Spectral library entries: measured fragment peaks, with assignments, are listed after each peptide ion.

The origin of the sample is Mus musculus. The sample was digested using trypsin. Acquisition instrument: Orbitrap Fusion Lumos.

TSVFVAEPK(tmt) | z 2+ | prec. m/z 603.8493
473.328 (1000) = y2
673.408 (490) = y4
270.145 (265) = b3-18
772.476 (187) = y5
288.155 (134) = b3
247.144 (120) = internal-VF
919.544 (116) = y6
376.275 (113) = y1
219.149 (105) = internal-VF-28
584.360 (98) = y3-18
230.170 (96) = cleaved tag
435.223 (66) = b4
554.855 (65)
189.087 (57) = b2
120.081 (54) = imm. F
417.213 (46) = b4-18
407.228 (44) = a4
171.076 (35) = b2-18
318.181 (30) = internal-FVA
334.176 (30) = internal-SVF
545.849 (28)
516.281 (22) = b5-18
161.092 (19) = a2
237.167 (19)
316.166 (17) = internal-SVF-18
655.397 (17) = y4-18
225.123 (17)
415.234 (17)
201.087 (17) = internal-AE
399.202 (16)
346.212 (16) = internal-VFV
447.224 (13) = internal-FVAE
171.113 (13) = internal-VA
300.155 (12) = internal-VAE
342.202 (11)
187.107 (11) = internal-SV
534.292 (11) = b5
315.203 (11)
330.181 (11)
488.250 (10)
390.202 (10)
472.325 (10)
Estimated confidence: high, 99%

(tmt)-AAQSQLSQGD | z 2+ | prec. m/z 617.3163
715.392 (1000) = b5
500.302 (423) = b3
230.170 (407) = cleaved tag
828.476 (342) = b6
587.334 (263) = b4
216.097 (216) = internal-QS
687.398 (171) = a5
301.114 (168) = y3-18
372.244 (162) = b2
376.275 (159)
915.508 (151) = b7
285.165 (146)
293.679 (127)
519.251 (123)
604.361 (122)
178.324 (121)
897.497 (121) = b7-18
349.195 (117)
134.045 (100) = y1
250.655 (99)
101.071 (95) = imm. Q
569.324 (94) = b4-18
697.383 (89) = b5-18
800.482 (88) = a6
389.130 (87) = y4-17
302.098 (83) = y3-17
301.207 (81) = b1
294.171 (81)
577.299 (75)
426.111 (73)
247.197 (72)
175.119 (69)
319.124 (65) = y3
198.087 (64) = internal-QS-18
568.274 (63)
181.060 (61)
414.741 (60)
389.270 (60)
530.294 (60)
887.514 (56) = a7
105.066 (53)
302.684 (50)
273.212 (49) = a1
458.110 (48)
273.119 (44) = internal-SQG
353.109 (42)
447.311 (41)
358.200 (40)
342.093 (40)
550.798 (40)
715.311 (39)
559.339 (39) = a4
191.066 (39) = y2
340.682 (38)
473.327 (37)
256.092 (37)
199.071 (36)
248.180 (36)
568.301 (36)
602.339 (35)
449.252 (35)
236.657 (35)
549.314 (34)
608.338 (34)
Estimated confidence: high, 99%

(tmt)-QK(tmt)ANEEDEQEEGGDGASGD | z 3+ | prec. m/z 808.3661
637.342 (1000) = b7^2
765.893 (800) = b9^2
830.915 (762) = b10^2+i
702.365 (697) = b8^2+i
701.864 (688) = b8^2
830.414 (656) = b10^2
895.436 (483) = b11^2+i
894.934 (381) = b11^2
1009.970 (381) = b14^2+i
1038.481 (333) = b15^2+i
191.066 (317) = y2
751.895 (290)
278.098 (281) = y3
145.060 (271) = internal-SG
579.829 (271) = b6^2
923.947 (262) = b12^2+i
230.170 (257) = cleaved tag
710.376 (230)
178.325 (220)
816.918 (206)
923.444 (200) = b12^2
1009.469 (199) = b14^2
134.044 (177) = y1
230.077 (176) = internal-GGD
515.307 (172) = b5^2
450.786 (166) = b4^2
1037.980 (165) = b15^2
816.416 (161)
173.055 (140) = y2-18
768.944 (130)
886.428 (126) = b11-17^2
757.386 (126) = b9-17^2
1000.964 (119) = b14-17^2
952.457 (118) = b13^2+i
687.866 (117)
241.081 (115)
821.907 (112) = b10-17^2
358.228 (109) = b1
1029.473 (108) = b15-17^2
260.087 (104) = y3-18
117.066 (103) = internal-SG-28
880.938 (89)
1273.678 (87) = b7
1403.716 (84) = b8+i
216.097 (83) = internal-GAS
331.125 (81) = y4-18
393.765 (81) = b3^2
501.311 (79)
287.098 (77) = internal-GGDG
102.055 (77) = imm. E
255.108 (76)
313.114 (74)
1402.717 (74) = b8
799.907 (73)
628.337 (71) = b7-18^2
951.957 (70) = b13^2
198.087 (70) = internal-GAS-18
565.832 (63)
1074.003 (59)
588.834 (58)
871.933 (58)
756.888 (56) = b9-18^2
914.941 (55)
786.526 (54) = b3
Estimated confidence: high, 99%

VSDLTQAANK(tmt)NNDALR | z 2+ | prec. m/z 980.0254
931.034 (1000)
359.240 (795) = y3
829.462 (698) = y13^2
971.513 (571) = prec-17^2
1315.726 (459) = y10
175.119 (407) = y1
1244.689 (401) = y9
1801.914 (400)
302.134 (379) = b3
230.170 (344) = cleaved tag
1600.811 (287) = b13
971.020 (276) = prec-18^2
1804.924 (265)
1443.783 (262) = y11
1800.917 (256)
1544.832 (250) = y12
772.920 (236) = y12^2
284.124 (233) = b3-18
930.491 (212) = y15^2
1173.652 (191) = y8
940.038 (183)
886.975 (151) = y14^2
1784.901 (148)
1426.758 (138) = y11-17
722.397 (134) = y11^2
658.367 (127) = y10^2
702.353 (126) = y6
178.326 (125)
1783.897 (117)
1156.623 (115) = y8-17
1298.698 (115) = y10-17
820.950 (114) = y13-17^2
399.187 (113)
1227.664 (105) = y9-17
957.497 (99)
958.015 (95)
387.224 (93) = a4
1059.609 (92) = y7
622.849 (90) = y9^2
1500.791 (88)
886.457 (86)
474.267 (85) = y4
1729.882 (79)
415.218 (77) = b4
922.029 (76)
962.507 (75)
530.309 (72)
1703.933 (71)
713.884 (71) = y11-17^2
417.198 (71) = internal-SDLT
201.123 (70)
909.020 (65)
230.113 (64) = internal-TQ
1371.741 (64) = b11
288.203 (63) = y2
498.255 (62) = b5-18
815.421 (61)
1042.584 (60) = y7-17
588.309 (60) = y5
878.461 (59) = y14-17^2
587.330 (56) = y8^2
578.816 (56) = y8-17^2
158.092 (55) = y1-17
316.150 (54) = internal-SDL
Estimated confidence: high, 99%